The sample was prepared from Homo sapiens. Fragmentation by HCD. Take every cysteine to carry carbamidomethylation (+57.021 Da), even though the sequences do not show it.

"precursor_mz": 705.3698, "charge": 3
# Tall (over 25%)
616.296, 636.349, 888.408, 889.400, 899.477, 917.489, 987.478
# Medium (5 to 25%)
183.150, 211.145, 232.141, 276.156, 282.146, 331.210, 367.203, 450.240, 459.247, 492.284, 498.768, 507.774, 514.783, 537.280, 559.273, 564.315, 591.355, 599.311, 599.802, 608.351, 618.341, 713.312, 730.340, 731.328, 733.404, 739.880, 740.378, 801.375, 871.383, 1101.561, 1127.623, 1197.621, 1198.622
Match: LASHQVPPSPLVSANGPGEEK - 0.99
Precursor mass error: +3.4 ppm
Explained intensity: 85%
Backbone bonds with an ion: 12 of 20
Neutral mass: 2113.088 Da
Order not fixed by the main ion series: L1-Q5, P8-S9, P17-E19, E20-K21
Peak labels:
183.150  internal PL-CO
211.145  internal PL
276.156  y2
282.146  internal PPS
367.203  b7++
450.240  b9-H2O++
459.247  b9++
492.284  internal PPSPL
498.768  b10-H2O++
507.774  b10++
537.280  b5
559.273  y5
564.315  b11++
591.355  internal PPSPLV
599.311  y12++
608.351  a6
616.296  y6
618.341  b6-H2O
636.349  b6
713.312  y7-NH3
730.340  y7
733.404  b7
739.880  y15++
740.378  y15++ isotope
801.375  y8
871.383  y9-NH3
888.408  y9
899.477  b9-H2O
917.489  b9
987.478  y10
1127.623  b11
1197.621  y12
1198.622  y12 isotope